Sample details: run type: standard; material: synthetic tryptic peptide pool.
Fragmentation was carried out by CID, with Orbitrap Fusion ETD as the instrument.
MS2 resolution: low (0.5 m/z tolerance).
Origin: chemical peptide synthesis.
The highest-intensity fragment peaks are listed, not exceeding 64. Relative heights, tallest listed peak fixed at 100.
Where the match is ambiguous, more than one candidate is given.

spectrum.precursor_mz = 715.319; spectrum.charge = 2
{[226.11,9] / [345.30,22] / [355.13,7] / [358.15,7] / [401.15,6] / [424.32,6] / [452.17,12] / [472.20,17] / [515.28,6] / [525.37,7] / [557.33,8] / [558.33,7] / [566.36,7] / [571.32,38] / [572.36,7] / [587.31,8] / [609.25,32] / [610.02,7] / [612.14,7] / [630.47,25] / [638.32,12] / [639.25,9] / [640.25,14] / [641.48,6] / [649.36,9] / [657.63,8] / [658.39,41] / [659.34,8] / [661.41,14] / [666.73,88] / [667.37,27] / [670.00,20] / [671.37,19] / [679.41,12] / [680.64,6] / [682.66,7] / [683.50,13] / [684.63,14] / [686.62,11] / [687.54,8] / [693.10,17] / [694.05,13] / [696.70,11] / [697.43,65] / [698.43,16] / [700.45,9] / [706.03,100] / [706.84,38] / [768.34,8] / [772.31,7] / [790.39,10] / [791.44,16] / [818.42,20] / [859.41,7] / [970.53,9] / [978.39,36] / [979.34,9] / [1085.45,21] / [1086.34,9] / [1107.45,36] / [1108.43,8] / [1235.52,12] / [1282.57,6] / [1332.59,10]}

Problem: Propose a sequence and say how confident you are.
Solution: PPQEC[+57.0215]C[+57.0215]SPELGR (high, 99%)

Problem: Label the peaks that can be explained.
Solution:
m/z 345.30: y3
m/z 424.32: a4
m/z 452.17: b4
m/z 571.32: y5
m/z 572.36: y5 iso1
m/z 609.25: y10-H2O 2+
m/z 612.14: b5
m/z 658.39: y6
m/z 659.34: y6 iso1
m/z 666.73: y11 2+
m/z 706.03: parent-H2O 2+
m/z 772.31: b6
m/z 818.42: y7
m/z 859.41: b7
m/z 978.39: y8
m/z 979.34: y8 iso1
m/z 1085.45: b9
m/z 1086.34: b9 iso1
m/z 1107.45: y9
m/z 1108.43: y9 iso1
m/z 1235.52: y10
m/z 1332.59: y11

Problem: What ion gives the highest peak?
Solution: The peak at m/z 706.03 is parent-H2O 2+: the whole peptide after loss of water.

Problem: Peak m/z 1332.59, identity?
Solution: What appears at m/z 1332.59 is y11, namely the last 11 residues (PQECCSPELGR), charge 1+.

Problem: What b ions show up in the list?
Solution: b4, b5, b6, b7 and b9.

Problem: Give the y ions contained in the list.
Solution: y3, y5, y6, y7, y8, y9, y10 and y11.